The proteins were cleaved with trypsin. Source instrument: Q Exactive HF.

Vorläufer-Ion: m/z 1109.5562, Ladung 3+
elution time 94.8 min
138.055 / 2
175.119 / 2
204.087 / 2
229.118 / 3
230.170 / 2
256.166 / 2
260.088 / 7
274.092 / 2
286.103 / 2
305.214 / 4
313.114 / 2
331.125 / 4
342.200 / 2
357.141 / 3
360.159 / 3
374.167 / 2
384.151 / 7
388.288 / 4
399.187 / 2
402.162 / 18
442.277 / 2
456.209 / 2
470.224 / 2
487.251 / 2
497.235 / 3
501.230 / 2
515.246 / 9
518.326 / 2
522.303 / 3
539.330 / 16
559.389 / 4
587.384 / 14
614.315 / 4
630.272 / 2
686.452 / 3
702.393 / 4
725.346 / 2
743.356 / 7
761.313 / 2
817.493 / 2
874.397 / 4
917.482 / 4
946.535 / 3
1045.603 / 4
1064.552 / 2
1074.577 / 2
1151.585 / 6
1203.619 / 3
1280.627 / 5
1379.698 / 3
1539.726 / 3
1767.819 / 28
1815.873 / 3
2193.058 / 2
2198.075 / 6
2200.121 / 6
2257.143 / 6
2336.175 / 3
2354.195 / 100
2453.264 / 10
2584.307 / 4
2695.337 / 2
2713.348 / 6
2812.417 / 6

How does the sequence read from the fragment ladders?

With m/z 1109.5562 and charge 3+, the precursor has a neutral mass of 3325.647 Da.

Reading the y ions from the C-terminus, with water plus a proton (19.018) as the start:
y1 175.119: +156.101 = R
y 442.277: +267.158 = a gap, left open
y 539.330: +97.053 = P
y 702.393: +163.063 = Y
y 917.482: +215.089 = a gap consistent with N + T, or Q + S
y 1064.552: +147.070 = F
y 1151.585: +87.033 = S
y 1280.627: +129.042 = E
y 1379.698: +99.071 = V
y 1539.726: +160.028 = C(+57.02)
y 1767.819: +228.093 = a gap consistent with D + L/I, or E + V, or M + P, or N + N
y 2200.121: +432.302 = K(+304.21)
y 2257.143: +57.022 = G
y 2354.195: +97.052 = P
y 2453.264: +99.069 = V
y 2584.307: +131.043 = M
y 2713.348: +129.041 = E
y 2812.417: +99.069 = V
Mass difference, last y ion to MH+: 514.24 = a gap, left open

For the b series, read from the N-terminus and start from a proton (1.007):
b 260.088: +259.081 = a gap consistent with C(+57.02) + V, or M + Q
b 331.125: +71.037 = A
b 402.162: +71.037 = A
b 515.246: +113.084 = L/I
b 614.315: +99.069 = V
b 743.356: +129.041 = E
b 874.397: +131.041 = M

From these steps alone: [259.081 Da]AALVEMVPGK(tmtpro)[228.093 Da]C(cam)VESF[215.089 Da]YP[267.158 Da]R. I and L are not distinguished.

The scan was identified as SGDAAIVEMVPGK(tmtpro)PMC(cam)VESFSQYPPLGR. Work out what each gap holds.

SGD weighs 259.080, for the gap of 259.081.
PM weighs 228.093, for the gap of 228.093.
SQ weighs 215.091, for the gap of 215.089.
PLG weighs 267.158, for the gap of 267.158.
Whole peptide: calculated 3325.647 Da, measured 3325.647.

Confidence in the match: 99%
Fragment assignments: {"2354.195": "y18", "1767.819": "y15", "402.162": "b5", "539.330": "y5", "587.384": "internal PGK(tmtpro)", "2453.264": "y19", "515.246": "b6", "384.151": "b5-H2O", "743.356": "b8", "260.088": "b3", "1151.585": "y10", "2257.143": "y17", "2713.348": "y21", "2812.417": "y22", "2200.121": "y16", "1280.627": "y11", "331.125": "b4", "702.393": "y6", "874.397": "b9", "2584.307": "y20", "614.315": "b7", "917.482": "y8", "305.214": "tag ion", "2336.175": "y18-H2O", "1539.726": "y13", "522.303": "y5-NH3", "686.452": "internal VPGK(tmtpro)", "229.118": "internal VE", "360.159": "internal VEM", "1379.698": "y12", "497.235": "b6-H2O", "313.114": "b4-H2O", "487.251": "a6", "374.167": "a5", "1064.552": "y9", "442.277": "y4", "725.346": "b8-H2O", "342.200": "internal IVE", "175.119": "y1", "256.166": "internal AAI", "2695.337": "y21-H2O"}